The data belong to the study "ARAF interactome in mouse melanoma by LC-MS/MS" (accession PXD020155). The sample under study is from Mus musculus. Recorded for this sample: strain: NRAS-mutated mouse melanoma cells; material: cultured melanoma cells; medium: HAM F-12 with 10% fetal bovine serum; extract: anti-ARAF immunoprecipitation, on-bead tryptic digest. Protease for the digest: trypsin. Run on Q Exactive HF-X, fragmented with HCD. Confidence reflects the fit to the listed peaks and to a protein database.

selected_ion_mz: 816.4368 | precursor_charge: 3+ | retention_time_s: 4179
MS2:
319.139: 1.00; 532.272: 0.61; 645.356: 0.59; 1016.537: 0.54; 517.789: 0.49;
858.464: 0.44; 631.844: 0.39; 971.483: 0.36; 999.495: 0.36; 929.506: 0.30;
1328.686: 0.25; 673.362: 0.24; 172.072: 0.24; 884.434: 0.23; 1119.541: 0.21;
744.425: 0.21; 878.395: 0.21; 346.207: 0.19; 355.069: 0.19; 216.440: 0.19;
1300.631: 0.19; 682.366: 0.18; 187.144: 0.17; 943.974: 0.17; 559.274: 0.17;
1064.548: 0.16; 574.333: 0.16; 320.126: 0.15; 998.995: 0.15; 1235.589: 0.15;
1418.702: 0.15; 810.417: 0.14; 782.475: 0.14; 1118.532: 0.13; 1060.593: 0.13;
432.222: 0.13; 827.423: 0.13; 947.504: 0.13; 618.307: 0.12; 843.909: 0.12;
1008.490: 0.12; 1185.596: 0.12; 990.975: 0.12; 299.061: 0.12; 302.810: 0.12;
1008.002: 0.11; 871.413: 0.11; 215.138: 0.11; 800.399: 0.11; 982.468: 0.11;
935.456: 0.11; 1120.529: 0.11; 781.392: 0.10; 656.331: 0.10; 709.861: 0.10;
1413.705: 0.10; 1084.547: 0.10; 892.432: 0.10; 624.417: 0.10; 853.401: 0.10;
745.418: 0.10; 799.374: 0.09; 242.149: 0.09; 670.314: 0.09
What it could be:
- RALVAIGTHDLDTLSGPFTYTAK 0.90
PTMs: none
Molecular formula: C110H175N29O34
Error: +1.2 ppm
Bond coverage: 9 of 22
Protein: Phenylalanine--tRNA ligase beta subunit (Farsb, Q9WUA2)
Residues: 154-176
Observed mass: 2446.289 Da
Residues whose order the peaks leave open: R1-I6, G7-T8, H9-D10, P17-K23
Fragment ions:
242.149 internal AIG
517.789 b10²⁺
574.333 b11²⁺
624.417 b6
631.844 b12²⁺
673.362 b13-H2O²⁺
682.366 b13²⁺
782.475 b8
810.417 parent-H2O³⁺
827.423 y7
884.434 y8
971.483 y9
1016.537 b10-H2O
1084.547 y10
1185.596 y11
1300.631 y12
1413.705 y13
Probably mixed in: NGFIQSLKDDPSQSANVLGEAQK, 3+, precursor 816.08. Ions: b2 172.072, b3 319.139, y3 346.207, b4 432.222, y5 532.272, y6 645.356, y8 858.464, b10 1118.532